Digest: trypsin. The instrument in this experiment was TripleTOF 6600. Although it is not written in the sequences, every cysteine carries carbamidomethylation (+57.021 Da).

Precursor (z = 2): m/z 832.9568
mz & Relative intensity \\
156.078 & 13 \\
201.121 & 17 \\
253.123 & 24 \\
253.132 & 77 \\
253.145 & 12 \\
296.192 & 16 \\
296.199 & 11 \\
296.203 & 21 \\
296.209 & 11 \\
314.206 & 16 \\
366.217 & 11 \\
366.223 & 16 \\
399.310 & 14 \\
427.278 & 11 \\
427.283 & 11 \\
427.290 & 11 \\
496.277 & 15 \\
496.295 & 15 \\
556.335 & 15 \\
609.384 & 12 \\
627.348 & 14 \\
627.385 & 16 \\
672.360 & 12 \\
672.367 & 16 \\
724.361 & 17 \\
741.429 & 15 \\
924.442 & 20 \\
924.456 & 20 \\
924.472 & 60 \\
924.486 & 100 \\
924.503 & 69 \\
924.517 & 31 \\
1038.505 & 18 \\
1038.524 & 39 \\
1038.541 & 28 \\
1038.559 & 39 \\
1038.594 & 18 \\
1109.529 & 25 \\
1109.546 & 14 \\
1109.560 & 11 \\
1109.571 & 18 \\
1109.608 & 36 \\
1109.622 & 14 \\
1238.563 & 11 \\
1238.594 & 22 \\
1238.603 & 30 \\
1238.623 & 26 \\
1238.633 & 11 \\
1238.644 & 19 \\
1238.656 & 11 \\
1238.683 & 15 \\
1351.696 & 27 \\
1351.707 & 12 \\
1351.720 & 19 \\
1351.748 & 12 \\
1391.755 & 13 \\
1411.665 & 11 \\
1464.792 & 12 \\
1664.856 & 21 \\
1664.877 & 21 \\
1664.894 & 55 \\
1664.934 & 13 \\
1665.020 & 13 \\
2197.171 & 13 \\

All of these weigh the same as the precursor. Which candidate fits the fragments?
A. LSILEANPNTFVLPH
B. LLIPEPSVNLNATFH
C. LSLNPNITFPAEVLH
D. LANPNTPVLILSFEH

Pick A, LSILEANPNTFVLPH.

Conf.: 0.99
Explained peaks:
mz,ion
156.078,y1
253.132,y2
366.217,y3
924.486,y8
1038.541,y9
1109.571,y10
1238.623,y11
1351.696,y12
1464.792,y13
201.121,b2
314.206,b3
427.290,b4
556.335,b5
296.199,b3-H2O
1664.894,p